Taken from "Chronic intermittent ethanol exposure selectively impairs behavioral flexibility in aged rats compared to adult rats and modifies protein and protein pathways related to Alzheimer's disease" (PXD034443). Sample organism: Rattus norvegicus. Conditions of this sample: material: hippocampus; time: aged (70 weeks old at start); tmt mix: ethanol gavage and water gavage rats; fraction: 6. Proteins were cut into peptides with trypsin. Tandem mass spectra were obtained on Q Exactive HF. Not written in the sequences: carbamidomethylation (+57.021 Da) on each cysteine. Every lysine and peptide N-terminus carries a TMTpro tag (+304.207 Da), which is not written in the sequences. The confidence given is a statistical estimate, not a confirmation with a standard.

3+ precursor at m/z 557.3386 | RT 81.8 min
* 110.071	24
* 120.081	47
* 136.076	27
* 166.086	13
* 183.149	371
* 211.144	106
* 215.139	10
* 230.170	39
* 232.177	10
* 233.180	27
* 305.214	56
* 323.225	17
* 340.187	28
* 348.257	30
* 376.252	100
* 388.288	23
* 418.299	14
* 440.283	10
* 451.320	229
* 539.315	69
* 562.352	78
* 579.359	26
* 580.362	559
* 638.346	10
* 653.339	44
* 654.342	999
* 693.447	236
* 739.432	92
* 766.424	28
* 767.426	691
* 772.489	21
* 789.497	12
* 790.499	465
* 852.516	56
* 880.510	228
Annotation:
| m/z | ion |
|---|---|
| 654.342 | b3 |
| 767.426 | b4 |
| 580.362 | y2 |
| 790.499 | y4 |
| 183.149 | internal LP-CO |
| 693.447 | y3 |
| 451.320 | y1 |
| 880.510 | b5 |
| 211.144 | internal LP |
| 376.252 | b1 |
| 739.432 | a4 |
| 562.352 | y2-H2O |
| 539.315 | b2 |
| 852.516 | a5 |
| 305.214 | intact tag |
| 348.257 | a1 |
| 340.187 | internal PIE |
| 136.076 | immonium Y |
| 772.489 | y4-H2O |
Best hit: AYDLLPIEK
Certainty: 0.99
Competing matches: none in contention
Calculated mass: 1668.9948 Da
Precursor error: -0.5 ppm
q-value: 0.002
Protein: Syntaxin binding protein 3 (Stxbp3, Q99PV2)
Position in protein: 258-266
Protein's organism: Rattus norvegicus
Specificity: one end was not made by the enzyme